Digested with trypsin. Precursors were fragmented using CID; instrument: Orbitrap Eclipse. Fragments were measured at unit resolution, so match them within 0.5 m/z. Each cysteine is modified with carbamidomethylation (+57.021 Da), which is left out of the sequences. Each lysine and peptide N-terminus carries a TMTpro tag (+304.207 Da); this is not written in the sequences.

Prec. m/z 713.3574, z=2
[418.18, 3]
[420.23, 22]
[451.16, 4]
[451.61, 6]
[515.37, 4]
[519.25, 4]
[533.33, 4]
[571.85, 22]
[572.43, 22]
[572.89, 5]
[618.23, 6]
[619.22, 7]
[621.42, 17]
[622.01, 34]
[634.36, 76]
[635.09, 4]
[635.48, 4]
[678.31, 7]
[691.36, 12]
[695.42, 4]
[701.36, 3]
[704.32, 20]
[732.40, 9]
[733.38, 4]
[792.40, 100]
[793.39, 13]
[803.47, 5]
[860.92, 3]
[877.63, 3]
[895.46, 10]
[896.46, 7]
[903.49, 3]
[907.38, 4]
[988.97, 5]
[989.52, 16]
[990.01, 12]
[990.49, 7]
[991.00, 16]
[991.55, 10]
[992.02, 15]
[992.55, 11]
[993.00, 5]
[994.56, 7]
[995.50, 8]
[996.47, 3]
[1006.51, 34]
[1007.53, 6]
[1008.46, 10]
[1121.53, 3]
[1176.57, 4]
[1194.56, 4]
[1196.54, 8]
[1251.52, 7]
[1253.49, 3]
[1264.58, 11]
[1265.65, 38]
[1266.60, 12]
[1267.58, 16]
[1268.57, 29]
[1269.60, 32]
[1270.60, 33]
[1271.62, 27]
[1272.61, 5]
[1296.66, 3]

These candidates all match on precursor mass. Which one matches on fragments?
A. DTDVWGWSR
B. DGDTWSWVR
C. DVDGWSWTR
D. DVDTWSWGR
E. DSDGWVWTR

D. Matching the b and y ions to the spectrum gives 4 for A, 5 for B, 9 for C, 11 for D and 4 for E.

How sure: secure, 99%
Fragment matches: y3 = 418.18; b1 = 420.23; b2 = 519.25; b3 = 634.36; y5 = 691.36; parent-H2O 2+ = 704.32; y6 = 792.40; y6 M+1 = 793.39; b5-H2O = 903.49; y7 = 907.38; y8-NH3 = 989.52; y8 = 1006.51; y8 M+1 = 1007.53; b6 = 1008.46; b7-H2O = 1176.57; b7 = 1194.56; b8 = 1251.52